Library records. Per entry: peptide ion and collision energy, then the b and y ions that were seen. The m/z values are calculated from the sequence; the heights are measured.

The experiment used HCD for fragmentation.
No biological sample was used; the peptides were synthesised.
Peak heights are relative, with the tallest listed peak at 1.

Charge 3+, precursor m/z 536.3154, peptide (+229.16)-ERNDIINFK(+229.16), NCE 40
372.696|1.00 "b(4)²⁺"
637.387|0.25 "y(3)"
376.276|0.19 "y(1)"
523.344|0.16 "y(2)"
744.384|0.16 "b(4)"
750.471|0.09 "y(4)"
258.161|0.08 "b(2)²⁺"
429.238|0.08 "b(5)²⁺"
542.801|0.08 "b(7)²⁺"
863.555|0.07 "y(5)"
315.182|0.06 "b(3)²⁺"
857.468|0.05 "b(5)"
485.780|0.04 "b(6)²⁺"
1084.595|0.04 "b(7)"
359.213|0.03 "b(1)"
616.335|0.02 "b(8)²⁺"
624.867|0.02 "y(8)²⁺"
970.552|0.02 "b(6)"
629.357|0.01 "b(3)"
1092.625|0.01 "y(7)"

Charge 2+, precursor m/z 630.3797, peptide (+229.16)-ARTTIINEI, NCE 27
564.832|1.00 "b(8)²⁺"
500.311|0.19 "b(7)²⁺"
443.290|0.09 "b(6)²⁺"
885.572|0.09 "b(6)"
375.187|0.08 "y(3)"
999.615|0.06 "b(7)"
386.748|0.04 "b(5)²⁺"
772.488|0.04 "b(5)"
261.145|0.03 "y(2)"
488.271|0.02 "y(4)"
1128.657|0.02 "b(8)"
132.102|0.01 "y(1)"
330.206|0.01 "b(4)²⁺"

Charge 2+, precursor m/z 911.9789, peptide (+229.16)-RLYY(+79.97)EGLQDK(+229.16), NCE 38
376.276|1.00 "y(1)"
386.271|0.38 "b(1)"
1447.682|0.29 "b(9)"
491.303|0.16 "y(2)"
789.467|0.16 "y(5)"
619.361|0.12 "y(3)"
499.355|0.08 "b(2)"
1437.686|0.07 "y(9)"
1034.491|0.06 "b(5)"
662.419|0.05 "b(3)"
1324.602|0.05 "y(8)"
1332.655|0.05 "b(8)"
724.345|0.04 "b(9)²⁺"
918.509|0.04 "y(6)"
1161.539|0.04 "y(7)"
732.445|0.03 "y(4)"
905.448|0.03 "b(4)"
1091.512|0.03 "b(6)"
1204.596|0.03 "b(7)"

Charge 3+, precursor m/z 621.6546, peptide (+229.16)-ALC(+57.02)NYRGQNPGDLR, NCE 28
788.380|1.00 "b(12)²⁺"
288.203|0.67 "y(2)"
653.830|0.05 "b(9)²⁺"
175.119|0.03 "y(1)"
301.207|0.02 "b(1)"
504.268|0.02 "b(6)²⁺"
557.304|0.02 "y(5)"
688.365|0.02 "b(4)"
844.922|0.02 "b(13)²⁺"
856.427|0.02 "y(8)"
414.291|0.01 "b(2)"
781.878|0.01 "y(13)²⁺"

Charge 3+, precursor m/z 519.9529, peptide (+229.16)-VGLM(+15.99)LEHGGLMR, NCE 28
533.286|1.00 "y(5)"
335.676|0.80 "y(6)²⁺"
670.345|0.72 "y(6)"
646.380|0.41 "b(4)"
513.286|0.31 "b(7)²⁺"
888.506|0.25 "b(6)"
499.344|0.20 "b(3)"
799.388|0.18 "y(7)"
476.265|0.15 "y(4)"
626.850|0.15 "b(10)²⁺"
759.464|0.15 "b(5)"
175.119|0.14 "y(1)"
400.198|0.10 "y(7)²⁺"
541.797|0.09 "b(8)²⁺"
456.740|0.08 "y(8)²⁺"
912.472|0.08 "y(8)"
692.370|0.07 "b(11)²⁺"
570.308|0.06 "b(9)²⁺"
386.260|0.05 "b(2)"
329.239|0.04 "b(1)"
615.310|0.04 "y(11)²⁺"
306.159|0.02 "y(2)"
530.257|0.02 "y(9)²⁺"
419.243|0.01 "y(3)"

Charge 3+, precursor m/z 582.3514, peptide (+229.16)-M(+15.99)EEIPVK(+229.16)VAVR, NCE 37
175.119|1.00 "y(1)"
499.340|0.58 "y(7)²⁺"
997.672|0.48 "y(7)"
555.882|0.39 "y(8)²⁺"
684.924|0.36 "y(10)²⁺"
620.403|0.29 "y(9)²⁺"
635.291|0.25 "b(3)"
748.375|0.15 "b(4)"
444.293|0.10 "y(4)"
651.381|0.10 "b(7)²⁺"
736.433|0.10 "b(9)²⁺"
345.224|0.09 "y(3)"
506.248|0.09 "b(2)"
785.968|0.09 "b(10)²⁺"
700.915|0.07 "b(8)²⁺"
377.206|0.06 "b(1)"
801.551|0.06 "y(5)"
401.279|0.05 "y(5)²⁺"
900.619|0.05 "y(6)"
274.187|0.04 "y(2)"
1110.756|0.03 "y(8)"
1239.799|0.02 "y(9)"
450.813|0.01 "y(6)²⁺"

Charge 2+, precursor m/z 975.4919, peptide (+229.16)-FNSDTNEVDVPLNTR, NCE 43
699.415|1.00 "y(6)"
693.341|0.44 "b(4)"
175.119|0.33 "y(1)"
600.346|0.32 "y(5)"
1251.569|0.29 "b(9)"
377.239|0.22 "b(1)"
491.282|0.13 "b(2)"
908.431|0.13 "b(6)"
1037.474|0.13 "b(7)"
276.167|0.11 "y(2)"
578.314|0.09 "b(3)"
1257.643|0.09 "y(11)"
794.388|0.07 "b(5)"
390.210|0.06 "y(3)"
913.510|0.05 "y(8)"

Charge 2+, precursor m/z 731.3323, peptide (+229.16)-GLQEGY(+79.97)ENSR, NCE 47
287.192|1.00 "b(1)"
175.119|0.93 "y(1)"
400.276|0.76 "b(2)"
528.334|0.68 "b(3)"
714.398|0.56 "b(5)"
376.194|0.44 "y(3)"
262.151|0.42 "y(2)"
657.377|0.37 "b(4)"
805.288|0.15 "y(6)"
505.237|0.10 "y(4)"
957.428|0.06 "b(6)"
748.266|0.03 "y(5)"
1086.471|0.03 "b(7)"
934.330|0.02 "y(7)"

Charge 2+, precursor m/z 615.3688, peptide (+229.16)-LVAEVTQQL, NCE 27
741.471|1.00 "b(5)"
842.518|0.59 "b(6)"
642.402|0.54 "b(4)"
260.160|0.42 "y(2)"
970.577|0.36 "b(7)"
513.360|0.10 "b(3)"
388.219|0.08 "y(3)"
442.323|0.08 "b(2)"
489.267|0.06 "y(4)"
132.102|0.03 "y(1)"
343.254|0.03 "b(1)"
1098.636|0.02 "b(8)"
588.335|0.01 "y(5)"